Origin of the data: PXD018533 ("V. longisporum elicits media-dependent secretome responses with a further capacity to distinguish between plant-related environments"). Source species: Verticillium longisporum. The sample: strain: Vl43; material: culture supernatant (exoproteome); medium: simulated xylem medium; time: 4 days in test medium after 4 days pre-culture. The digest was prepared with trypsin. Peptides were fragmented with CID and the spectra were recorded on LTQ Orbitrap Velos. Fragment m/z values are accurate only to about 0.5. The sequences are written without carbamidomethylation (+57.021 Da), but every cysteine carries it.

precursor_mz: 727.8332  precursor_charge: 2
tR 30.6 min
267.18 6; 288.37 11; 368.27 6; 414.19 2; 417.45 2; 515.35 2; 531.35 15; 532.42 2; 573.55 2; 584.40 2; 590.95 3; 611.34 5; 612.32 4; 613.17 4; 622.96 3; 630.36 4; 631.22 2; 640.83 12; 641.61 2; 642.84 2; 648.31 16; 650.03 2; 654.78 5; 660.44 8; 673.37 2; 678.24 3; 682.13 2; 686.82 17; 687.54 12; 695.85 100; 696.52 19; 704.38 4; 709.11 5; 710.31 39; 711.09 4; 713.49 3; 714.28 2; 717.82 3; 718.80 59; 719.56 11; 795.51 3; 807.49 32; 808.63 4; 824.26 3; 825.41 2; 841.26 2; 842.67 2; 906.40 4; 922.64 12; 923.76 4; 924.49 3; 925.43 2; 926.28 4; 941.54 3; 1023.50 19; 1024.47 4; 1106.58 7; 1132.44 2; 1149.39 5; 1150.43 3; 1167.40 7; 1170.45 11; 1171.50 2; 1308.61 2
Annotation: y2 at 288.37, y4 at 531.35, y5 at 660.44, y6 at 807.49, y7 at 922.64, y8 at 1023.50, y9 at 1170.45, b5 at 648.31, b6 at 795.51, b7 at 924.49, b9 at 1167.40, b2-18 at 267.18, b3-18 at 414.19, b4-18 at 515.35, b5-18 at 630.36, b7-18 at 906.40, b9-18 at 1149.39, b10^2 or y10-18^2 at 640.83, p-18^2 at 718.80, y4 iso1 at 532.42, y6 iso1 at 808.63, y7 iso1 at 923.76, y8 iso1 at 1024.47, y9 iso1 at 1171.50
Possible identities: {"(fo)-KQM(ox)TDFENELR": "fairly high, 90%"}
Formula: C60H95N17O23S
Calculated monoisotopic mass: 1453.6507 Da
Precursor mass error: +0.8 ppm
Cleavages seen: 7 of 10
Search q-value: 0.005